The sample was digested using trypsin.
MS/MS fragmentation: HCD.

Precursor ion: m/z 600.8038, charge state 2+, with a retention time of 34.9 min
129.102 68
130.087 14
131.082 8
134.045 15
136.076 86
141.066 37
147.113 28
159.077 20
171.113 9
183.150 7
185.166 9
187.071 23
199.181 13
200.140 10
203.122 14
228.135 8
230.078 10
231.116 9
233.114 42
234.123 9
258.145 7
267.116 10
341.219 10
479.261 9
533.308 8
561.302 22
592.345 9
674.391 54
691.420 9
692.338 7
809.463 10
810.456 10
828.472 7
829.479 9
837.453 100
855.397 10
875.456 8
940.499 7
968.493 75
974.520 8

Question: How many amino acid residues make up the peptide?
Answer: Residues: 10.

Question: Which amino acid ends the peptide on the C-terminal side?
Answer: Aspartate, i.e. D.

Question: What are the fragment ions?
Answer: 134.05 y1+ +D; 233.11 y2+ +V; 561.30 b5+; 674.39 b6+ +I; 837.45 b7+ +Y; 968.49 b8+ +M; 533.31 a5+; 940.50 a8+; 203.12 internal MV-CO; 231.12 internal MV; 136.08 immonium Y

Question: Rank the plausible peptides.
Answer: {"KGFEVIYMVD": "99%"}

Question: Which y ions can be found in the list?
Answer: y1 and y2.

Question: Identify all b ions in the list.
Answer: b5, b6, b7 and b8.

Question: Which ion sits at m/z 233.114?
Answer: That peak, m/z 233.114, is y2+: the last 2 residues (VD), charge 1+.

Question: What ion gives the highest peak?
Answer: The peak at m/z 837.453 belongs to b7+, i.e. the first 7 residues (KGFEVIY), charge 1+.